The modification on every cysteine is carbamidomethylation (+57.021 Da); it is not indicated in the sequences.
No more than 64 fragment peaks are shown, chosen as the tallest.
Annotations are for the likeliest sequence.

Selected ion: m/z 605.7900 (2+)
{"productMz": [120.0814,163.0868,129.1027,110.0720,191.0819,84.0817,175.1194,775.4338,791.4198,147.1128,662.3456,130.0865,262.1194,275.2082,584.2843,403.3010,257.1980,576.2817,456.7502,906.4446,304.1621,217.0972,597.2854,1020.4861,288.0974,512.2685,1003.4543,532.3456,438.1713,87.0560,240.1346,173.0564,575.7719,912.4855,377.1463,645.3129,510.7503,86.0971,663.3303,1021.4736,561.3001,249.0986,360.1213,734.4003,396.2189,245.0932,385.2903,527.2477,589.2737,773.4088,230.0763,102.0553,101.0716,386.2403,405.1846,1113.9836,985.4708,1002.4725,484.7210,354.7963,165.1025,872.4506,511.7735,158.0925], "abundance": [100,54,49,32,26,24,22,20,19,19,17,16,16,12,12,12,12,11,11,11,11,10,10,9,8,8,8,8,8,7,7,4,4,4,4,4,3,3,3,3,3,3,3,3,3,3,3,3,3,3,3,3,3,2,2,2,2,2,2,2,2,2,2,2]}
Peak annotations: y1 +K (147.11), y2 +K (275.21), y3 +K (403.30), y4 +E (532.35), y6 +SD (734.40), y7 +G (791.42), y7^2 (396.22), y8 +D (906.44), y9 +N (1020.49), y9^2 (510.75), b1 +(carb)-F (191.08), y1-H2O (129.10), y1-NH3 (130.09), y2-H2O (257.20), y3-H2O (385.29), y7-H2O (773.41), y9-H2O (1002.47), y9-NH3 (1003.45), b2-NH3 (288.10), a1 (163.09), precursor-NH3^2 (597.29), int DG (173.06), int ND (230.08), int EKK (386.24), K-NH3 immonium (84.08), N immonium (87.06), E immonium (102.06), F immonium (120.08)
Peptide candidates:
1) (carb)-FNDGSDEKKK (prob. 99%)
Mods: carbamylation on the N-terminus
Share of listed intensity explained: 63%
Cleavages seen: 8 of 9
Taxon: Homo sapiens
Measured neutral mass: 1209.565 Da
Order not shown by the fragments: S5-D6

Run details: Source organism: Homo sapiens. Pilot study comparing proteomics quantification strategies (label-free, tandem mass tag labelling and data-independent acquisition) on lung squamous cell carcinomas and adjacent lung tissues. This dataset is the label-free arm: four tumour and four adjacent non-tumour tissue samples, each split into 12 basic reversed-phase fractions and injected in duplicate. Protein cleavage by trypsin. Which fragmentation method? HCD.